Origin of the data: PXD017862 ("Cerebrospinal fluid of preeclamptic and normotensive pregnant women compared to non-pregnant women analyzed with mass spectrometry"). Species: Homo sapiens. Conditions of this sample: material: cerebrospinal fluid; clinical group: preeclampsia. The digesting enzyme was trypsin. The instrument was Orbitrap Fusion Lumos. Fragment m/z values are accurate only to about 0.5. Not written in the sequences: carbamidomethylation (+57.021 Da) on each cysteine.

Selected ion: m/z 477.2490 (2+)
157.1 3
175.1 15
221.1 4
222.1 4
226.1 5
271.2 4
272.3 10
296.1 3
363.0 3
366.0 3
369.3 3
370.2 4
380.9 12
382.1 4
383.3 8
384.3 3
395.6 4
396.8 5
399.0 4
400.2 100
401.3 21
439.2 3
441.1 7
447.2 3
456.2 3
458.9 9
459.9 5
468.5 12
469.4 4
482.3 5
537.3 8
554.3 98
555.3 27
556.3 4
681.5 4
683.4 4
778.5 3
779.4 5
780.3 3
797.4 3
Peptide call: RNPADPQR 99%
Modifications: none | Elemental formula: C38H64N16O13 | Theoretical neutral mass: 952.4839 Da | Precursor error: -0.4 ppm | Cleavages seen: 5 of 7 | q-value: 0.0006 | Source protein: EGF-containing fibulin-like extracellular matrix protein 1 (EFEMP1, Q12805) | Residues the ladder does not order: P3-A4, P6-Q7
Annotated peaks:
157.1 3 y1-18
175.1 15 y1
221.1 4 n/a
222.1 4 n/a
226.1 5 n/a
271.2 4 b2
272.3 10 n/a
296.1 3 n/a
363.0 3 n/a
366.0 3 n/a
369.3 3 n/a
370.2 4 n/a
380.9 12 n/a
382.1 4 y3-18
383.3 8 y3-17
384.3 3 n/a
395.6 4 n/a
396.8 5 n/a
399.0 4 n/a
400.2 100 y3
401.3 21 y3 13C
439.2 3 b4
441.1 7 n/a
447.2 3 n/a
456.2 3 n/a
458.9 9 n/a
459.9 5 n/a
468.5 12 precursor-18^2
469.4 4 n/a
482.3 5 n/a
537.3 8 b5-17
554.3 98 b5
555.3 27 b5 13C
556.3 4 n/a
681.5 4 n/a
683.4 4 y6
778.5 3 n/a
779.4 5 n/a
780.3 3 n/a
797.4 3 y7